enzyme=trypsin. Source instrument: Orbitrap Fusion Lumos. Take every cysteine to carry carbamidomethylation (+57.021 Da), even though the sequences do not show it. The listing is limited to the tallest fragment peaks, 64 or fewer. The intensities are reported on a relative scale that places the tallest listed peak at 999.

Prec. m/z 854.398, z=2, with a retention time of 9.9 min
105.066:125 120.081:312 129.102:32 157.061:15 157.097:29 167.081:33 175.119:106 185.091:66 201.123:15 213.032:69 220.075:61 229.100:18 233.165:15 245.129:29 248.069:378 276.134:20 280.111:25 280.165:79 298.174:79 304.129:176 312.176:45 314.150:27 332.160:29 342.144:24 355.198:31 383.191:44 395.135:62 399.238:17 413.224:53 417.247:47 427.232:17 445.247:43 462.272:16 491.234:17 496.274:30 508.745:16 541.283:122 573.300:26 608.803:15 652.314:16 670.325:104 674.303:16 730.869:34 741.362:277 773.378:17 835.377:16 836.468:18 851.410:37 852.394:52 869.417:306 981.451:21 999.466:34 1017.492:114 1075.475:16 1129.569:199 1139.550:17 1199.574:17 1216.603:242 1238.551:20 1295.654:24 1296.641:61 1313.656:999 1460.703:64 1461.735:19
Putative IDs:
#1 SCFPSLFQAEQTHR [near certain, 99%]
PTMs: only the fixed ones; Formula: C74H110N22O23S; Calculated mass: 1706.7835 Da; Bond coverage: 12 of 13; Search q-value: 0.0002; Residues whose order the peaks leave open: S1-C2
Peak assignments:
175.119	y1
312.176	y2
413.224	y3
541.283	y4
670.325	y5
741.362	y6
869.417	y7
508.745	y8++
1129.569	y9
1216.603	y10
608.803	y10++
1313.656	y11
730.869	y12++
248.069	b2
395.135	b3
652.314	y5-H2O
851.410	y7-H2O
852.394	y7-NH3
999.466	y8-NH3
1199.574	y10-NH3
1295.654	y11-H2O
1296.641	y11-NH3
220.075	a2
157.097	PS-CO internal
167.081	PS-H2O internal
185.091	PS internal
201.123	SL internal
245.129	FP internal
276.134	FQ internal
280.165	PSL-H2O internal
298.174	PSL internal
314.150	FPS-H2O internal
332.160	FPS internal
573.300	PSLFQ internal
120.081	F immonium